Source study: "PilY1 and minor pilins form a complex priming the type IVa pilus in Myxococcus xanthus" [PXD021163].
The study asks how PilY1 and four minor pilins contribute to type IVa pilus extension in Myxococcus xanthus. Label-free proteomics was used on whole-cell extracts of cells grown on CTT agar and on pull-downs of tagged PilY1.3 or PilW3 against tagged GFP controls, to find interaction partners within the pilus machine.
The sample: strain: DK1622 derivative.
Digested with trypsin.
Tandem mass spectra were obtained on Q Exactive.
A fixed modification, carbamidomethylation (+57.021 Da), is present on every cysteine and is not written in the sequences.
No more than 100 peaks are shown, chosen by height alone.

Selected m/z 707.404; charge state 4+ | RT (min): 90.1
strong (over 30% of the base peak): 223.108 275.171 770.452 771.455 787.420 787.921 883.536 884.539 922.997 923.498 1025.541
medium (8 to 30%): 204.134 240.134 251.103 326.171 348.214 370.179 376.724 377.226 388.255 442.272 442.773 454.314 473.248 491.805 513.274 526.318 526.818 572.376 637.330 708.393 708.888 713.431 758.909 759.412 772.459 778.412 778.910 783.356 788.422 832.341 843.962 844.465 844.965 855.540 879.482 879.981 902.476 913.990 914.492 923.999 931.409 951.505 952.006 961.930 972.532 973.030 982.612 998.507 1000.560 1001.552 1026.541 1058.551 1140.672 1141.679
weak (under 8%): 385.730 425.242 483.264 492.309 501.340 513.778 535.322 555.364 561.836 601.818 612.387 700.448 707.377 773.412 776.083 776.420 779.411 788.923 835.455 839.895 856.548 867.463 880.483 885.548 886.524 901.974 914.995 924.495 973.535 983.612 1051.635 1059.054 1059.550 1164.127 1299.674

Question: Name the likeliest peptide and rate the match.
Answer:
- RVVVTGTGLVSALGTGTEKNWQALIAGK, probability 0.99

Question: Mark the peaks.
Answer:
| m/z | ion |
|---|---|
| 204.13 | y2 |
| 275.17 | y3 |
| 388.26 | y4 |
| 501.34 | y5 |
| 572.38 | y6 |
| 1000.56 | y9 |
| 758.91 | y14++ |
| 787.42 | y15++ |
| 843.96 | y16++ |
| 879.48 | y17++ |
| 923.00 | y18++ |
| 972.53 | y19++ |
| 454.31 | b4 |
| 555.36 | b5 |
| 612.39 | b6 |
| 713.43 | b7 |
| 770.45 | b8 |
| 385.73 | b8++ |
| 883.54 | b9 |
| 442.27 | b9++ |
| 982.61 | b10 |
| 491.81 | b10++ |
| 535.32 | b11++ |
| 1140.67 | b12 |
| 776.08 | b23+++ |
| 778.41 | y15-H2O++ |
| 835.46 | y16-NH3++ |
| 913.99 | y18-H2O++ |
| 348.21 | b7-H2O++ |
| 376.72 | b8-H2O++ |
| 1051.64 | b11-H2O |
| 526.32 | b11-H2O++ |
| 561.84 | b12-H2O++ |
| 855.54 | a9 |
| 377.23 | b8-H2O++ isotope |
| 442.77 | b9++ isotope |
| 492.31 | b10++ isotope |
| 526.82 | b11-H2O++ isotope |
| 759.41 | y14++ isotope |
| 771.46 | b8 isotope |
| 772.46 | b8 2nd isotope |
| 776.42 | b23+++ isotope |
| 778.91 | y15-H2O++ isotope |
| 779.41 | y15-H2O++ 2nd isotope |
| 787.92 | y15++ isotope |
| 788.42 | y15++ 2nd isotope |
| 788.92 | y15++ 3rd isotope |
| 844.47 | y16++ isotope |
| 844.97 | y16++ 2nd isotope |
| 856.55 | a9 isotope |
| 879.98 | y17++ isotope |
| 880.48 | y17++ 2nd isotope |
| 884.54 | b9 isotope |
| 885.55 | b9 2nd isotope |
| 914.49 | y18-H2O++ isotope |
| 915.00 | y18-H2O++ 2nd isotope |
| 923.50 | y18++ isotope |
| 924.00 | y18++ 2nd isotope |
| 924.50 | y18++ 3rd isotope |
| 973.03 | y19++ isotope |
| 973.54 | y19++ 2nd isotope |
| 983.61 | b10 isotope |
| 1141.68 | b12 isotope |

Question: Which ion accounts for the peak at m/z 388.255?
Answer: m/z 388.255 is assigned as y4, that is, the last 4 residues (IAGK), charge 1+.

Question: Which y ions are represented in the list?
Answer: y2, y3, y4, y5, y6, y9, y14, y15, y16, y17, y18 and y19.